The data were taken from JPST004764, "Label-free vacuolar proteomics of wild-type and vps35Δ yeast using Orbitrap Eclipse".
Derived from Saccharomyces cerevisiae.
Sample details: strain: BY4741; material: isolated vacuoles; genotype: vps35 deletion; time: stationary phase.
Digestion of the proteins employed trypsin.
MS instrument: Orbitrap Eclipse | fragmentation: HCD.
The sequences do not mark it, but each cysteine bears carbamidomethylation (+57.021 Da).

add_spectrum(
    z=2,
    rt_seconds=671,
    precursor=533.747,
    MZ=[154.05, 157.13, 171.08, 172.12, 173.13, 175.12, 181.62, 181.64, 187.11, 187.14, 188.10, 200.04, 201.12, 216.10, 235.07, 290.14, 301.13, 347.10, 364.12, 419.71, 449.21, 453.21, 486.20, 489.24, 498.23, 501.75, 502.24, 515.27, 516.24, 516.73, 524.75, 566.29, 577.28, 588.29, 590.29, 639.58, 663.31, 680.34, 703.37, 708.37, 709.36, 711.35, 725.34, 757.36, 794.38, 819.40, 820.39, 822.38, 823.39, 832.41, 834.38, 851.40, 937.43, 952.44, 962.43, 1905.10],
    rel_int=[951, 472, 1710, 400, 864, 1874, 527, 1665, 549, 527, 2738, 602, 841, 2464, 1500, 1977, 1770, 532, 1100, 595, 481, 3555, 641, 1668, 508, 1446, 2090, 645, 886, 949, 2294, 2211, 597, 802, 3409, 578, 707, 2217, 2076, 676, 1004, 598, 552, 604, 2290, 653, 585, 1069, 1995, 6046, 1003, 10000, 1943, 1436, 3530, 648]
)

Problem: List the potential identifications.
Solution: NTGNNLYDR
Posterior probability: 99%
Not ruled out: n/a

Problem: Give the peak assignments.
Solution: 175.12 y(1) | 188.10 a(2) | 216.10 b(2) | 290.14 y(2) | 453.21 y(3) | 566.29 y(4) | 663.31 y(5)-17 | 680.34 y(5) | 794.38 y(6) | 851.40 y(7) | 952.44 y(8)